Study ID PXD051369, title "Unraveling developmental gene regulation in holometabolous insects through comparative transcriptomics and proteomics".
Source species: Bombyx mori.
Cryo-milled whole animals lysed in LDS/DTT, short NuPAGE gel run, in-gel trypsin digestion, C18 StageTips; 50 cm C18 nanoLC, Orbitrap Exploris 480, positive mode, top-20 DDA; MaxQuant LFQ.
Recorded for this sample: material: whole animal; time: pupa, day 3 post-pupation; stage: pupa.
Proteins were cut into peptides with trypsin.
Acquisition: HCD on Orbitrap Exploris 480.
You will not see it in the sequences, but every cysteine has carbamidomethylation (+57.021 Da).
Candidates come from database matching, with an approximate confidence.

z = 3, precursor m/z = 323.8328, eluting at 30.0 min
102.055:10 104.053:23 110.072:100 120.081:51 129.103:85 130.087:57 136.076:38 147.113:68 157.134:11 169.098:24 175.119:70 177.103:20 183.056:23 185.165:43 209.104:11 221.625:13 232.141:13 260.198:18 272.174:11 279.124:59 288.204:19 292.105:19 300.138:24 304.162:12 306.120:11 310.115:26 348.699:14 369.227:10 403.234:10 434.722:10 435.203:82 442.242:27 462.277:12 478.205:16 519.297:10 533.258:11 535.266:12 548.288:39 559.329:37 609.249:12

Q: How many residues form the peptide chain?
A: 9 residues long.

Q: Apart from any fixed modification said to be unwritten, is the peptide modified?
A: No, nothing to report.

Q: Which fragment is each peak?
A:
* 104.05 = M immonium
* 110.07 = H immonium
* 129.10 = y1-H2O
* 130.09 = y1-NH3
* 147.11 = y1
* 260.20 = y2
* 300.14 = int. PAM
* 310.12 = int. GDH
* 348.70 = y6++
* 434.72 = y8++
* 462.28 = y4
* 559.33 = y5

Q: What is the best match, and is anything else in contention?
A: TGDHPAMLK
Posterior probability: 0.99
Also possible: none close

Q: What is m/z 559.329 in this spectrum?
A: You are looking at y5 at m/z 559.329, which corresponds to the last 5 residues (PAMLK), charge 1+.

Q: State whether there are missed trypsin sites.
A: No missed sites.